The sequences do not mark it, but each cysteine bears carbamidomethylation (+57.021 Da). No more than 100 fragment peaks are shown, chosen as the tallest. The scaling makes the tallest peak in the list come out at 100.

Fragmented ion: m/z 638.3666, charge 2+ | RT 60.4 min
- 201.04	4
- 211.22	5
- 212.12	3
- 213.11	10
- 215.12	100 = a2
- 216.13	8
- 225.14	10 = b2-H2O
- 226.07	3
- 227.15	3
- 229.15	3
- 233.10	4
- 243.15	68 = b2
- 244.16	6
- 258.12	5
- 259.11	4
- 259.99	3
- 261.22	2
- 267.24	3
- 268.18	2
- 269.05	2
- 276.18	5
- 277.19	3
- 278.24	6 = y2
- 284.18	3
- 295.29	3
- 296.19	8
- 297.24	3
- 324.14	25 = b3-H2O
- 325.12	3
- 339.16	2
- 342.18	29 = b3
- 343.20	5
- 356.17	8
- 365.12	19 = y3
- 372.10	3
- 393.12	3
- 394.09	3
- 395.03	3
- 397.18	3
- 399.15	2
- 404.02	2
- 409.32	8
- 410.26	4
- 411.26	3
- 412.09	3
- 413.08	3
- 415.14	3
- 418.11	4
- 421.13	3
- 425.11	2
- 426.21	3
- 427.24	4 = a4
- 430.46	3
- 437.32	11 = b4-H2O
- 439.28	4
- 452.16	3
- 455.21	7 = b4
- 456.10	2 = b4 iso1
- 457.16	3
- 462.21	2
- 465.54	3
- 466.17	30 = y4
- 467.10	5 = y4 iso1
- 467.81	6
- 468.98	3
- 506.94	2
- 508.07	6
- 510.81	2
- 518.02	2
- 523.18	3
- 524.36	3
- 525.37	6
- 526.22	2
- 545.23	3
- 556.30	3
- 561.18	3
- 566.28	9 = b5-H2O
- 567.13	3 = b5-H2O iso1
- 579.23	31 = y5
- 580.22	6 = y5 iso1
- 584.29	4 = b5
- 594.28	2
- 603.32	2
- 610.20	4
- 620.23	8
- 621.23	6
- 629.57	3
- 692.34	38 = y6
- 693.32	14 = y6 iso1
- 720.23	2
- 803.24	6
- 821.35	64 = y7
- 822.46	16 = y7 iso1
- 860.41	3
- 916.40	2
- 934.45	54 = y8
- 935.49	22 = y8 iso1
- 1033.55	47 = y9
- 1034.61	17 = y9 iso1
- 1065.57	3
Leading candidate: EIVLEILTSMK
Confidence: very high, 99%
Not ruled out: nothing close
Modifications: none; Formula: C57H102N12O18S; Monoisotopic mass: 1274.7156 Da; Intensity explained: 70%; Bond coverage: 8 of 10; Protein: Delta-aminolevulinic acid dehydratase (hemB, P30950)

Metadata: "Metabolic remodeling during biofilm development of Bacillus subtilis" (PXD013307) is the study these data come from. Material from Bacillus subtilis subsp. subtilis NCIB 3610 = ATCC 6051 = DSM 10 was analysed. Recorded for this sample: strain: NCIB 3610; material: pellicle biofilm cells; time: 32 h. Proteins were subjected to digestion with trypsin. Fragmentation method: HCD. Fragments were measured at unit resolution, so match them within 0.5 m/z.